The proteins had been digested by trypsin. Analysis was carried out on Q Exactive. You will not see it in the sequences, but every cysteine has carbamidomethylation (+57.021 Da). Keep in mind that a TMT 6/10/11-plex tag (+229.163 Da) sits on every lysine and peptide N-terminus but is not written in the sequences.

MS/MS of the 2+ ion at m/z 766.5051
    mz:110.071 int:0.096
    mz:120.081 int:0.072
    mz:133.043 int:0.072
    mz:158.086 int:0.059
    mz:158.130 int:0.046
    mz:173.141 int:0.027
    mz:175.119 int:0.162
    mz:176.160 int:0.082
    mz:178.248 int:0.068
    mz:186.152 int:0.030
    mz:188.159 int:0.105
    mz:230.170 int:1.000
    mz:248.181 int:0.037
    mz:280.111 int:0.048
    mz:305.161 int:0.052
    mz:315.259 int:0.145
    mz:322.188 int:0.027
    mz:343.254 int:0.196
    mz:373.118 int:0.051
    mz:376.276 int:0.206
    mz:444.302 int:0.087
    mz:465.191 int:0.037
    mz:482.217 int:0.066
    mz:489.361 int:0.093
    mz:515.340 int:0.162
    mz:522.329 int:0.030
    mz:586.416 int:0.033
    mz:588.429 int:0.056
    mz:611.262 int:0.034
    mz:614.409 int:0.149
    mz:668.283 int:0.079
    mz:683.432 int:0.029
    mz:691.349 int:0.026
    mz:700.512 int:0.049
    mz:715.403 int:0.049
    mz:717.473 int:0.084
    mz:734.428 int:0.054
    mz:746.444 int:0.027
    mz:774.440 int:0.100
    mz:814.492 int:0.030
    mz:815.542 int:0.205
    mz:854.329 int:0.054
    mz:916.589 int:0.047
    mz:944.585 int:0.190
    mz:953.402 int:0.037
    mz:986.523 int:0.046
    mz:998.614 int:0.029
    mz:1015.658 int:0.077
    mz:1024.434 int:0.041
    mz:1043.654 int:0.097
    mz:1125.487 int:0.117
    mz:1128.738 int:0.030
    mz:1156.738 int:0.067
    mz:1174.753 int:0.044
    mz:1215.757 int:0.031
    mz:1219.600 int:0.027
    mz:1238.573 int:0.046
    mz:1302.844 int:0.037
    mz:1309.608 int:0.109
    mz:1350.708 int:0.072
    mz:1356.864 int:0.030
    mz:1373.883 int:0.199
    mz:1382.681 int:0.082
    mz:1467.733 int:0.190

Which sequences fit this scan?
LKDEVLK [99%]

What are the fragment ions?
| m/z | ion |
|---|---|
| 230.170 | intact tag |
| 315.259 | a1 |
| 343.254 | b1 |
| 376.276 | y1 |
| 489.361 | y2 |
| 522.329 | b5++ |
| 588.429 | y3 |
| 700.512 | b2 |
| 717.473 | y4 |
| 814.492 | y5-H2O |
| 815.542 | b3 |
| 916.589 | a4 |
| 944.585 | b4 |
| 1015.658 | a5 |
| 1043.654 | b5 |
| 1128.738 | a6 |
| 1156.738 | b6 |

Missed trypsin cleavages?
Count: 1. Location: after K2.

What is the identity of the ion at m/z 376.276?
The ion observed at m/z 376.276 is y1. It represents the last residue (K), charge 1+.

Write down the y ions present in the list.
y1, y2, y3 and y4.

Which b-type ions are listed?
b1, b2, b3, b4, b5 and b6.